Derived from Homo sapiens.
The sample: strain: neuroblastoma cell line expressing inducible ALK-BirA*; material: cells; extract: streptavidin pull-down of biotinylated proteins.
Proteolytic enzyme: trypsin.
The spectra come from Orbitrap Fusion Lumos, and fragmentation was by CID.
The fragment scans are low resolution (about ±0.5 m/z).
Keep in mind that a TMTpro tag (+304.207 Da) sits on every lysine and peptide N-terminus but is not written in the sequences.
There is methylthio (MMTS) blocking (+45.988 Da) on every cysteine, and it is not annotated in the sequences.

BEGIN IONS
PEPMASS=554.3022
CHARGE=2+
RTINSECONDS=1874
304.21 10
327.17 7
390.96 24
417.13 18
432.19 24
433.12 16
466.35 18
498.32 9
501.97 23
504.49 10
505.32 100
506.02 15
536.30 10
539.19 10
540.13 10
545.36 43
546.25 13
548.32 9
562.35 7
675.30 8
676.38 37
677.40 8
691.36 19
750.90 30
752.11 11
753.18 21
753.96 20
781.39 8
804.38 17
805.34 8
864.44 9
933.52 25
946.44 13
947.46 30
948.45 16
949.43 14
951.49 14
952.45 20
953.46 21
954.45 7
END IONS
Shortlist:
#1 EAVAEER	very likely
#2 TPTAEER	long shot
Modified residues: only the fixed ones; Precursor error: +0.5 ppm; Bonds covered: 4 of 6; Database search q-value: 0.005; Source protein: Ankyrin repeat domain-containing protein 35 (ANKRD35, Q8N283); Protein positions: 872-878; Organism: Homo sapiens
Identified fragments (top candidate): y2 304.21, b2 505.32, precursor-H2O^2 545.36, b4 675.30, b5 804.38, b5 M+1 805.34, b6 933.52